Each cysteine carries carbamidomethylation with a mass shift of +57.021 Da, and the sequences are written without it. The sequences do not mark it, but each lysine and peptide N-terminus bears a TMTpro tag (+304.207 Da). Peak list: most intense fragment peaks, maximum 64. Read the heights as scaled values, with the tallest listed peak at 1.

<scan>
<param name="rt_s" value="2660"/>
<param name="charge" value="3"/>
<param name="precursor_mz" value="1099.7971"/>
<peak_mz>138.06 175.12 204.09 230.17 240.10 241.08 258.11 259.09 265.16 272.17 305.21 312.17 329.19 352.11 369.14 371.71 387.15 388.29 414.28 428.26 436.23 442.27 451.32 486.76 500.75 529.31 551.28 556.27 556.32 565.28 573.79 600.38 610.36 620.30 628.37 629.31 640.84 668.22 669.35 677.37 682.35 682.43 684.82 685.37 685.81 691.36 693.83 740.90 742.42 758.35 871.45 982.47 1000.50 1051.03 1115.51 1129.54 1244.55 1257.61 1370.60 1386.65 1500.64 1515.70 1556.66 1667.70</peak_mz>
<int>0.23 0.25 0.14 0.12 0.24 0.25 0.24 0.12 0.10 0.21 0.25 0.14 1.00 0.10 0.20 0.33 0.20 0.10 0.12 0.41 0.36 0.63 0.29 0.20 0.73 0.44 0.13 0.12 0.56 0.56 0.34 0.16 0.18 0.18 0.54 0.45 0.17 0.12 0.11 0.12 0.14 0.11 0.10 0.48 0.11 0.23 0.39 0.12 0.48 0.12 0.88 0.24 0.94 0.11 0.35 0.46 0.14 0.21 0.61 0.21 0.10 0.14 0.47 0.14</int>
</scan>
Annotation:
175.12,y1 +R
272.17,y2 +P
329.19,y3 +G
428.26,y4 +V
556.32,y5 +Q
685.37,y6 +E
1115.51,y9 +DEW
1244.55,y10 +E
442.27,b1 +H
529.31,b2 +S
265.16,b2++
628.37,b3 +V
742.42,b4 +N
371.71,b4++
436.23,b5++ +E
1000.50,b6 +E
500.75,b6++
1129.54,b7 +E
565.28,b7++
1257.61,b8 +Q
629.31,b8++
1386.65,b9 +E
693.83,b9++
1515.70,b10 +E
758.35,b10++
312.17,y3-NH3
1370.60,y12-H3PO4
1556.66,y14-H3PO4
610.36,b3-H2O
556.27,b7-H2O++
620.30,b8-H2O++
684.82,b9-H2O++
414.28,a1
600.38,a3
240.10,internal-EQ-H2O
241.08,internal-EE-H2O
258.11,internal-EQ
259.09,internal-EE
369.14,internal-EEQ-H2O
387.15,internal-EEQ
305.21,whole tag
What it could be:
  HSVNEEEQEEQGEGS(+79.97)EDEWEQVGPR	0.98
Mods: phosphorylation on S15
Elemental formula: C126[13C]7H199N36[15N]2O58P
Explained intensity: 76%
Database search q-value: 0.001
Organism: Homo sapiens
Neutral mass: 3296.369 Da
Order taken from the database: Q11-S15, D17-W19

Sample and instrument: Species sampled: Homo sapiens. Recorded for this sample: strain: HEC-50B; material: cells; time: 12 days culture; extract: phosphopeptides (Fe-NTA enrichment); mixed conditions: wild type and MAPK14 knockout, 2D monolayer and 3D spheroid; fraction: 1. Protease used: trypsin. How were the spectra acquired? On Orbitrap Exploris 480, using HCD.